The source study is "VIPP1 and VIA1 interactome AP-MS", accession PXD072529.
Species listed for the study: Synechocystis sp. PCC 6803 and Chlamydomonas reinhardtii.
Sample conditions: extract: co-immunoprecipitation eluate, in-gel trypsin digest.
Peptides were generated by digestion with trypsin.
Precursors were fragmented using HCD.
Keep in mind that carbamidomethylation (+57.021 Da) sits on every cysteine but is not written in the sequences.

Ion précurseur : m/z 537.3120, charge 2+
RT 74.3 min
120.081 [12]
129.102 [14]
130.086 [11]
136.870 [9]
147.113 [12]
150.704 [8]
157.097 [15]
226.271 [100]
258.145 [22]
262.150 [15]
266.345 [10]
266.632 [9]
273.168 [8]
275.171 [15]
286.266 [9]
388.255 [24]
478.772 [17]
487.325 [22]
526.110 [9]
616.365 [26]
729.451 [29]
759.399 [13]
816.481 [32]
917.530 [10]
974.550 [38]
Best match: VGTSLEVIQK (near certain, 99%)
Mods: none; Elemental formula: C47H84N12O16; Theoretical neutral mass: 1072.6128 Da; Explained intensity: 58%; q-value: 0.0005; Source protein: Large ribosomal subunit protein eL24-related N-terminal domain-containing protein (CHLRE_09g391097v5, A0A2K3DE61); Species: Chlamydomonas reinhardtii; Peptide ends: one end was not made by the enzyme
Fragment assignments: a2 at 129.102; y1-17 at 130.086; y1 at 147.113; b2 at 157.097; b3 at 258.145; y2 at 275.171; y3 at 388.255; y9-18(2+) at 478.772; y4 at 487.325; y5 at 616.365; y6 at 729.451; y7 at 816.481; y8 at 917.530; y9 at 974.550